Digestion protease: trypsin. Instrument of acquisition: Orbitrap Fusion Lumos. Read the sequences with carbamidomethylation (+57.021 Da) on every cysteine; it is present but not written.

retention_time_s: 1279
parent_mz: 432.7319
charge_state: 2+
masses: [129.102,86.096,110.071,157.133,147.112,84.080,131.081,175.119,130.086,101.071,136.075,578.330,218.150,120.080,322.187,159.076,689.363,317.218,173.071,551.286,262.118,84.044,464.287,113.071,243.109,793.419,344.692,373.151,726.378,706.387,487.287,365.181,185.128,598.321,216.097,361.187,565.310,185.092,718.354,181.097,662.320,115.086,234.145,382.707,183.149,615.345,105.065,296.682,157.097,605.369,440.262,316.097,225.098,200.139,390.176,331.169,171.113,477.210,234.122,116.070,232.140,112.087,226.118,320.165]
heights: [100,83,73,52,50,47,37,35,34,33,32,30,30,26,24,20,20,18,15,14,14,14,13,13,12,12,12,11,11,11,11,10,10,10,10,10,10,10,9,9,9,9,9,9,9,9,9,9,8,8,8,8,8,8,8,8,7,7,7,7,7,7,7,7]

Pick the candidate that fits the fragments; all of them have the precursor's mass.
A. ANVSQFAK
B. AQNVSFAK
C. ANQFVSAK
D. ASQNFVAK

Option D: ASQNFVAK.

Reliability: 99%
Peaks accounted for:
m/z 84.044: immonium Q-NH3
m/z 84.080: immonium K-NH3
m/z 101.071: immonium Q
m/z 120.080: immonium F
m/z 129.102: y1-H2O
m/z 130.086: y1-NH3
m/z 131.081: a2
m/z 147.112: y1
m/z 159.076: b2
m/z 200.139: y2-H2O
m/z 218.150: y2
m/z 317.218: y3
m/z 361.187: internal-NFV
m/z 390.176: internal-QNF
m/z 464.287: y4
m/z 477.210: internal-SQNF
m/z 578.330: y5
m/z 689.363: y6-NH3
m/z 706.387: y6
m/z 718.354: b7
m/z 793.419: y7